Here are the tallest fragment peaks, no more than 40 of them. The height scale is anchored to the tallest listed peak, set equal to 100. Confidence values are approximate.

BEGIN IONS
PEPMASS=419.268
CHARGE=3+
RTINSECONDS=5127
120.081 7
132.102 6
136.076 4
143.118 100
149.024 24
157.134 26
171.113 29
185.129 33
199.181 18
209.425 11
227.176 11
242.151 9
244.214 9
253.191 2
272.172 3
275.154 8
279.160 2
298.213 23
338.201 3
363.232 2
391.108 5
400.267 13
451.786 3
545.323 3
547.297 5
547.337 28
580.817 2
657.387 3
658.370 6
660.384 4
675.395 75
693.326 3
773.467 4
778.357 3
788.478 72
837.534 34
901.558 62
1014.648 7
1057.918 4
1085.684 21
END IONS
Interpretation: AVALLIQFPRK
Probability: 0.99
Modifications: none | Molecular formula: C60H102N16O13 | Monoisotopic mass: 1254.7812 Da | Intensity explained: 79% | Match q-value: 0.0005 | Protein match: Voltage-gated chloride channel TMC4 (TMC4, Q7Z404) | Protein's organism: Homo sapiens | Precursor neutral mass: 1254.782 Da | Order not fixed by the main ion series: A1-V2, P9-K11
Peak identities: 143.118 is a2 | 675.395 is y5 | 788.478 is y6 | 901.558 is y7 | 185.129 is internal-AL | 171.113 is b2 | 547.337 is y4 | 157.134 is internal-AL-28 | 298.213 is internal-ALL | 1085.684 is y9 | 199.181 is internal-LL-28 | 400.267 is y3 | 227.176 is internal-LL | 242.151 is b3 | 120.081 is imm. F | 1014.648 is y8 | 658.370 is y5-17 | 338.201 is y5^2

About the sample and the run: Sample organism: Homo sapiens. The sample: material: ovarian tumor tissue; clinical group: high-grade serous ovarian carcinoma; extract: MHC class I immunoprecipitated peptides (W6/32). Enzyme field: none; sample not digested. The experiment used Q Exactive HF as its mass spectrometer.